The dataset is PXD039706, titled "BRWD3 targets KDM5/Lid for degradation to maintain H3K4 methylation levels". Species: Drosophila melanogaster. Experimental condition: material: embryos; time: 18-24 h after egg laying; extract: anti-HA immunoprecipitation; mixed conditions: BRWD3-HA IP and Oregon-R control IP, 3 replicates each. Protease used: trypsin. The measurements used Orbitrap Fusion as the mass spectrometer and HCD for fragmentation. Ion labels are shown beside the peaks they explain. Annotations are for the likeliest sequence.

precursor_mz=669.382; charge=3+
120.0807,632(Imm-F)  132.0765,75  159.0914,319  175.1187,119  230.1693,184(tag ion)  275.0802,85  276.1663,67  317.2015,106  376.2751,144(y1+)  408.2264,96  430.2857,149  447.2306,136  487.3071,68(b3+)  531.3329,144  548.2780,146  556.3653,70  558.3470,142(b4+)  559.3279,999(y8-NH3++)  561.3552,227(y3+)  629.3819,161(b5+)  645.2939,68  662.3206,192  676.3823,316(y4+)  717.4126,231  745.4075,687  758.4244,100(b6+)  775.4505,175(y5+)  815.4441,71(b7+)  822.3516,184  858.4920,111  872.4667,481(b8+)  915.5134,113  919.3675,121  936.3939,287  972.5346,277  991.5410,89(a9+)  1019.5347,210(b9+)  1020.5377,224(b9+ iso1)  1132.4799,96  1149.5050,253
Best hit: [+229.1629]-GTVAAEGGFLVVN[+0.9840]GQK[+229.1629] (very high)
Modified residues: a TMT 6/10/11-plex tag on the N-terminus, deamidation on N13 and a TMT 6/10/11-plex tag on K16
Calculated monoisotopic mass: 2005.1250 Da
Explained intensity: 51%
Backbone bonds with an ion: 11 of 15
Residues whose order the peaks leave open: G1-V3, L10-V11, G14-Q15